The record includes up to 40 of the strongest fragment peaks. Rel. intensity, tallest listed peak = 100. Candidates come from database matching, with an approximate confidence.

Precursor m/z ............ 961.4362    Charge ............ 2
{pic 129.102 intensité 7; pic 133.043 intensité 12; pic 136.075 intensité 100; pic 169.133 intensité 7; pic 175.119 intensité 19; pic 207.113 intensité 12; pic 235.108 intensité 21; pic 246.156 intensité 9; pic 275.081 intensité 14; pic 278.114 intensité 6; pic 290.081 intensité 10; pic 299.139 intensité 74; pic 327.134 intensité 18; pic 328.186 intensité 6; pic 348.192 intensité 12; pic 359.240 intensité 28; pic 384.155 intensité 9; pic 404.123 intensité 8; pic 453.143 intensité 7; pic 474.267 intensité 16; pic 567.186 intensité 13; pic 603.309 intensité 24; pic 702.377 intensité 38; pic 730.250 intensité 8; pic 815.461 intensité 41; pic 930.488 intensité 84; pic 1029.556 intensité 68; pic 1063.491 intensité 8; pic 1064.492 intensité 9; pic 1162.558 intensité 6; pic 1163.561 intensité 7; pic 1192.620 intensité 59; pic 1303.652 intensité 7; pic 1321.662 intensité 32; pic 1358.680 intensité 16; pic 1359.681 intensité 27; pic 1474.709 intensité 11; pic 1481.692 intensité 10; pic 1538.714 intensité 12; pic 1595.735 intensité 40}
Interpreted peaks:
y1: 175.119
y2: 246.156
y3: 359.240
y4: 474.267
y5: 603.309
y6: 702.377
y7: 815.461
y8: 930.488
y9: 1029.556
y10: 1192.620
y11: 1321.662
y12: 1481.692
y13: 1538.714
y14: 1595.735
b2: 327.134
b3: 384.155
b6: 730.250
y11-H2O: 1303.652
a2: 299.139
internal GGC[Carbamidomethyl]: 275.081
internal YGG: 278.114
internal C[Carbamidomethyl]E: 290.081
internal VDI: 328.186
internal GGC[Carbamidomethyl]E: 404.123
internal C[Carbamidomethyl]EY: 453.143
imm(C(cam)): 133.043
imm(Y): 136.075
Candidates:
#1 YYGGC[Carbamidomethyl]EYVDIVEDLAR | almost certain, 99%
Calculated monoisotopic mass: 1920.8564 Da
Precursor error: +0.8 ppm
Cleavages seen: 14 of 15
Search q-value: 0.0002
Measured neutral mass: 1920.858 Da
Order not fixed by the main ion series: none

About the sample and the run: Proteins were cut into peptides with trypsin. Instrument: Orbitrap Exploris 480; fragmentation: HCD.